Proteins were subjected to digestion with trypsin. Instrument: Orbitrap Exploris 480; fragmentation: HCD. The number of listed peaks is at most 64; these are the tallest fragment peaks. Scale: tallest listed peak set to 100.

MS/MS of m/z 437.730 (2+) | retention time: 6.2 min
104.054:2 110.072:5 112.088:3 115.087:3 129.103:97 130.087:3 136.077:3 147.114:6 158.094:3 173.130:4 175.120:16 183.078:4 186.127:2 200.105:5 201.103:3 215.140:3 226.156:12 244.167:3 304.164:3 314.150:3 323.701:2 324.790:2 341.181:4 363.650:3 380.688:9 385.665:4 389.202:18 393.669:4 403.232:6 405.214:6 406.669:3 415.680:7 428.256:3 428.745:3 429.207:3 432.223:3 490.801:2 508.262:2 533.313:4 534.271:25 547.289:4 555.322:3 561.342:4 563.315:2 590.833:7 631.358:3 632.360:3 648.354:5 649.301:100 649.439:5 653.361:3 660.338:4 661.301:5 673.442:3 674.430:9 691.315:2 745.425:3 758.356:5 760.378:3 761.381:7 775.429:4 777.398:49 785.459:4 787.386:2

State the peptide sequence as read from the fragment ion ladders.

With a charge of 2+, the precursor at m/z 437.730 amounts to 873.445 Da as a neutral molecule.

y ladder as read from the C-terminus, with water plus a proton (19.018) as the base:
y1 175.120: +156.102 = R
y2 304.164: +129.044 = E
y3 403.232: +99.068 = V
y4 534.271: +131.039 = M
y5 649.301: +115.030 = D
y6 777.398: +128.097 = K
Last y ion to MH+: 97.05 = P

b series, N-terminal end first, starting from the mass of a proton (1.007):
b2 226.156: +225.149 = a gap that fits K + P (order open)
b3 341.181: +115.025 = D

Result: PKDMVER, 873.438 Da (calculated).

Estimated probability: 0.99
Fragment ions: 175.120 y1; 304.164 y2; 403.232 y3; 534.271 y4; 649.301 y5; 777.398 y6; 389.202 y6++; 226.156 b2; 341.181 b3; 158.094 y1-NH3; 380.688 y6-NH3++; 104.054 M immonium; 112.088 R-NH3 immonium